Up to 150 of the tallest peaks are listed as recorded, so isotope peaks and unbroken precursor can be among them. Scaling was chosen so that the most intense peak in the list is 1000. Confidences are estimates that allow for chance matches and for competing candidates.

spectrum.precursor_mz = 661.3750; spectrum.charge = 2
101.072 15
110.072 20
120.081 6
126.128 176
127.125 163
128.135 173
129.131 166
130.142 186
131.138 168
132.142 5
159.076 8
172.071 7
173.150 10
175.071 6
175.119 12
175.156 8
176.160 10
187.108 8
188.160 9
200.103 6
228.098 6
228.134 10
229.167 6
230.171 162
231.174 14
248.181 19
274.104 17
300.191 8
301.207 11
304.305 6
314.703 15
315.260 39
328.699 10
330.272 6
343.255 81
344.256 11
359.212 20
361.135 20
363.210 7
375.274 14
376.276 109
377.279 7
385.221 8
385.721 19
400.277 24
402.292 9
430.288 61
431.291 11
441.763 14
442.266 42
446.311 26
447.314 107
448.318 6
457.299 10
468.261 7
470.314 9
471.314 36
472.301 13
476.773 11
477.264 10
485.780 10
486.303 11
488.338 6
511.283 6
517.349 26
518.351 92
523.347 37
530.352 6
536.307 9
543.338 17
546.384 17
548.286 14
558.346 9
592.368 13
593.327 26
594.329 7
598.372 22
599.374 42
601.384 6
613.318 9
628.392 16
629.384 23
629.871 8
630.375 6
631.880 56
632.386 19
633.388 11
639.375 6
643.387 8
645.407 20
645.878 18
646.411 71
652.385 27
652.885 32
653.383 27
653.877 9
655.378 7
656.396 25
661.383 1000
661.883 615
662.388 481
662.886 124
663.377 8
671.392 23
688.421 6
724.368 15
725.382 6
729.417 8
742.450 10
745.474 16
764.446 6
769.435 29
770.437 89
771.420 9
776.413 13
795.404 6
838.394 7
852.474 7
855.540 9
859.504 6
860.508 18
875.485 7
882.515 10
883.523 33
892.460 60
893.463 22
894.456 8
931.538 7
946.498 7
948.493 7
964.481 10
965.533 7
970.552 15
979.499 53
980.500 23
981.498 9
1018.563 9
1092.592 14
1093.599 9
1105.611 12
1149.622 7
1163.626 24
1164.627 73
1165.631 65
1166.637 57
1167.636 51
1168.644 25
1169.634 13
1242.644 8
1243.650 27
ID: [TMT6plex]-LSPAMGC[Carbamidomethyl]K[TMT6plex]
Match confidence: 0.99
Other candidates: none
Modified residues: a TMT 6/10/11-plex tag on the N-terminus, carbamidomethylation on C7 and a TMT 6/10/11-plex tag on K8
Molecular formula: C51[13C]8H102N12[15N]2O15S2
Calculated monoisotopic mass: 1320.7300 Da
Bond coverage: 7 of 7
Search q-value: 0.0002
Protein match: Fibronectin type III domain containing 3a (Fndc3a, A0A8I6AXU9)
Taxon: Rattus norvegicus
Neutral mass: 1320.735 Da
Residues the ladder does not order: none
Identified fragments: 126.128 -> reporter | 127.125 -> reporter | 128.135 -> reporter | 129.131 -> reporter | 130.142 -> reporter | 131.138 -> reporter | 132.142 -> reporter isotope | 230.171 -> intact tag | 231.174 -> intact tag isotope | 315.260 -> a1 | 343.255 -> b1 | 344.256 -> b1 isotope | 376.276 -> y1 | 377.279 -> y1 isotope | 402.292 -> a2 | 430.288 -> b2 | 431.291 -> b2 isotope | 536.307 -> y2 | 593.327 -> y3 | 594.329 -> y3 isotope | 598.372 -> b4 | 724.368 -> y4 | 729.417 -> b5 | 795.404 -> y5 | 892.460 -> y6 | 893.463 -> y6 isotope | 979.499 -> y7 | 980.500 -> y7 isotope | 981.498 -> y7 2nd isotope

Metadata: The analysed material came from Rattus norvegicus. The sample: material: adenohypophysis; multiplexed conditions: negative control and GnRH (gonadorelin) treated. Peptides were generated by digestion with trypsin. Spectra were recorded on Q Exactive HF using HCD fragmentation.